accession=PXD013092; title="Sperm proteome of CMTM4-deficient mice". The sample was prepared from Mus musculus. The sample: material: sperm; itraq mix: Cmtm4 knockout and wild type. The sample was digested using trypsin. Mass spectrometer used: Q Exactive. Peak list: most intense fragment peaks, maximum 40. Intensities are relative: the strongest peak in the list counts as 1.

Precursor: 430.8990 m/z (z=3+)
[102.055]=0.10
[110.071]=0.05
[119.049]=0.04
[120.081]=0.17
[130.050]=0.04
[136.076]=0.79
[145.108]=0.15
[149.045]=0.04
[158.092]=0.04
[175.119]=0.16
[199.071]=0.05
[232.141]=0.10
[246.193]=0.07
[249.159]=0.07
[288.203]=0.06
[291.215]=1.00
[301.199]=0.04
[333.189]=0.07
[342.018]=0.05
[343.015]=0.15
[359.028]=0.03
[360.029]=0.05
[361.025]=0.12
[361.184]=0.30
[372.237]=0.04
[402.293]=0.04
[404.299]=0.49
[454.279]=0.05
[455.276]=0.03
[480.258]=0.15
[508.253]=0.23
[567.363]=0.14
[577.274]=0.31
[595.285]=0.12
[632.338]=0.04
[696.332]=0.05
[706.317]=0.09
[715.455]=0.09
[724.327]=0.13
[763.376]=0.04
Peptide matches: {"[+144.1021]-SEFSEYIK[+144.1021]": 0.99}
Formula: C54[13C]6H91N11[15N]2O18 | Theoretical neutral mass: 1289.6747 Da | Precursor error: +0.4 ppm | Bond coverage: 7 of 7 | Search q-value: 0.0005 | Protein: EF-hand domain-containing family member C2 (Efhc2, Q9D485) | Residues: 496-503 | Stretches of unproven order: none
Ion assignments: y1 +K[+144.1021] 291.215 | y2 +I 404.299 | y3 +Y 567.363 | b1 +[+144.1021]-S 232.141 | b2 +E 361.184 | b3 +F 508.253 | b4 +S 595.285 | b5 +E 724.327 | b4-H2O 577.274 | b5-H2O 706.317 | a2 333.189 | a3 480.258 | a5 696.332 | imm(E) 102.055 | imm(F) 120.081 | imm(Y) 136.076 | whole tag 145.108